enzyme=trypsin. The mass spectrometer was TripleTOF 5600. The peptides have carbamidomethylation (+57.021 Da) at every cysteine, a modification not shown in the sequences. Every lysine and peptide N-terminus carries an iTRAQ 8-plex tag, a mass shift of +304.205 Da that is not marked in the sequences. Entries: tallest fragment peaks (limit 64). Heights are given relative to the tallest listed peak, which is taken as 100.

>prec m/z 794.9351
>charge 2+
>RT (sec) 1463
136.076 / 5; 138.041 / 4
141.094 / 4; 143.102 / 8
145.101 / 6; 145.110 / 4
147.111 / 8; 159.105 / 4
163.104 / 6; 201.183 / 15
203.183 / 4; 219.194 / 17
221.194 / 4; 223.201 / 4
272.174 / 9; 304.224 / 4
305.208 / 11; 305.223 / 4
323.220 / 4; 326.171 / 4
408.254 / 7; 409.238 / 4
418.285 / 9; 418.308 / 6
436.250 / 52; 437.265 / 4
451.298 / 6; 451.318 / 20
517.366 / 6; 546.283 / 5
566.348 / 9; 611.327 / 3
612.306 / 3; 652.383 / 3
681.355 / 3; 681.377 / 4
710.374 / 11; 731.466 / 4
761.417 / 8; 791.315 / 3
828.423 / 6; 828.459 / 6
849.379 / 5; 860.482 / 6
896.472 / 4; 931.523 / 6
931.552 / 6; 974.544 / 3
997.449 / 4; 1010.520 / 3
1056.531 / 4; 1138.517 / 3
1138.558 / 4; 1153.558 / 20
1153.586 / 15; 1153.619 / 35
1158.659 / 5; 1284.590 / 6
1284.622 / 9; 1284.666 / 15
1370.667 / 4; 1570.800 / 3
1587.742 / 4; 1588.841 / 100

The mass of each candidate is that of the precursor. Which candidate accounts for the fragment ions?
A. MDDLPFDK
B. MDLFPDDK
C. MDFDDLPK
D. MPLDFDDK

D = MPLDFDDK.

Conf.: very high
Fragment matches:
436.250: b1
1153.619: y7
451.318: y1
566.348: y2
761.417: b4
408.254: a1
326.171: internal PLD
1056.531: y6
1138.558: b7
681.377: y3